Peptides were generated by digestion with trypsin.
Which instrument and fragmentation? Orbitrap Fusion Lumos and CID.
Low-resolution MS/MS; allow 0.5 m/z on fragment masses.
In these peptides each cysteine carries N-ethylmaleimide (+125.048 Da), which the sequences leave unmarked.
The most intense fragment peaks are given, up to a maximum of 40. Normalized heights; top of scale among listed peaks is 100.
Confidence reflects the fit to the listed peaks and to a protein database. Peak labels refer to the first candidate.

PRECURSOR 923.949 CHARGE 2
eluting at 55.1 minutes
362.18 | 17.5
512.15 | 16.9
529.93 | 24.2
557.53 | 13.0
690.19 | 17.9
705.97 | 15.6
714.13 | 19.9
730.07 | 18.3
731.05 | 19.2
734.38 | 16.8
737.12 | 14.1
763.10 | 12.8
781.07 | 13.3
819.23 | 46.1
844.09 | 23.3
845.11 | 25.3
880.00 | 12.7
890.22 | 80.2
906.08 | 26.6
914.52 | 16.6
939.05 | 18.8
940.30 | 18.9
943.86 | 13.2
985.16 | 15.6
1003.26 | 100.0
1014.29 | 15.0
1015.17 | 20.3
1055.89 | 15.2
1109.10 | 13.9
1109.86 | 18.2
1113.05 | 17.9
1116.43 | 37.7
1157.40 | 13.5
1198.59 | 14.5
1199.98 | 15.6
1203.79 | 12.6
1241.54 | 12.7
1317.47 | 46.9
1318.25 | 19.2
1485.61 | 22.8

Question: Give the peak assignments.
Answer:
y3 362.18
b5-H2O 512.15
b5 529.93
y6 690.19
b7-NH3 714.13
b7 731.05
y7 819.23
b8 844.09
y8 890.22
b9-NH3 940.30
y9 1003.26
y10 1116.43
b11 1157.40
y12 1317.47
b14 1485.61

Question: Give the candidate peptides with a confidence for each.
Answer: TDAEINSILAEQEASQK
Conf.: 90%

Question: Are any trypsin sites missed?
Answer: The peptide contains none.

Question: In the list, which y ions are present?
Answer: y3, y6, y7, y8, y9, y10 and y12.

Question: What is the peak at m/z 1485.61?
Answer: It is b14 at m/z 1485.61: the first 14 residues (TDAEINSILAEQEA), charge 1+.